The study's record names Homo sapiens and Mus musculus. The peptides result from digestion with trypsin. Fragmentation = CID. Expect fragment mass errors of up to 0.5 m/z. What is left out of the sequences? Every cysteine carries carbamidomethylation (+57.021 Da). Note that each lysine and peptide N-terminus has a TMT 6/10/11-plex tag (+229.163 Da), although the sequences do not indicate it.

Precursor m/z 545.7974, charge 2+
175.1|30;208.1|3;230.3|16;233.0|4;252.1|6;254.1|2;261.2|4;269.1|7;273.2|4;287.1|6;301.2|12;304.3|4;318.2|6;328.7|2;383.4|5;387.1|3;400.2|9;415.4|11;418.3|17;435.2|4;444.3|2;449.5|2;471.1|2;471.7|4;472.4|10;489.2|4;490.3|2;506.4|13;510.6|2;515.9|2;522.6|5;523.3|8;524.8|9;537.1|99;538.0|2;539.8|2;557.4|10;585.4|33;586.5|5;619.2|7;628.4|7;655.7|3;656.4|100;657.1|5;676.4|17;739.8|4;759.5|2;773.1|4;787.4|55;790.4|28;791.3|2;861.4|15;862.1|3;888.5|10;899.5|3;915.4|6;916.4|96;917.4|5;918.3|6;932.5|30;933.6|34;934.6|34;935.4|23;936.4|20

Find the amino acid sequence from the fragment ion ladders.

The precursor is at m/z 545.7974, its charge is 2+, and its neutral mass is 1089.580 Da.

y-ion series, C-terminus onward, starting at 19.018 (water plus a proton):
y1 175.1: +156.1 = R
y2 304.3: +129.2 = E
y3 435.2: +130.9 = M
y4 506.4: +71.2 = A
y5 619.2: +112.8 = L/I
y6 676.4: +57.2 = G
y7 790.4: +114.0 = N
Final y -> MH+: 300.2 = A with the terminal +229.16

b series read N-terminus first; origin at a proton (1.007):
b1 301.2: +300.2 = A with the terminal +229.16
b2 415.4: +114.2 = N
b3 472.4: +57.0 = G
b4 585.4: +113.0 = L/I
b5 656.4: +71.0 = A
b6 787.4: +131.0 = M
b7 916.4: +129.0 = E
Spacing between the final b ion and MH+ minus water: 156.2 = R

Sequence matched: ANGLAMER (theoretical mass 1089.580 Da). Note that the steps do not separate L from I.

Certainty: 99%
Explained peaks: {"y1 +R": 175.1, "y2 +E": 304.3, "y3 +M": 435.2, "y4 +A": 506.4, "y5 +L": 619.2, "y6 +G": 676.4, "y7 +N": 790.4, "b1 +A": 301.2, "b2 +N": 415.4, "b3 +G": 472.4, "b4 +L": 585.4, "b5 +A": 656.4, "b6 +M": 787.4, "b7 +E": 916.4, "y2-NH3": 287.1, "y4-NH3": 489.2, "b7-NH3": 899.5, "a1": 273.2, "a3": 444.3, "a4": 557.4, "a5": 628.4, "a6": 759.5, "a7": 888.5, "precursor-H2O^2": 537.1, "b4 iso1": 586.5, "y7 iso1": 791.3, "b7 iso1": 917.4}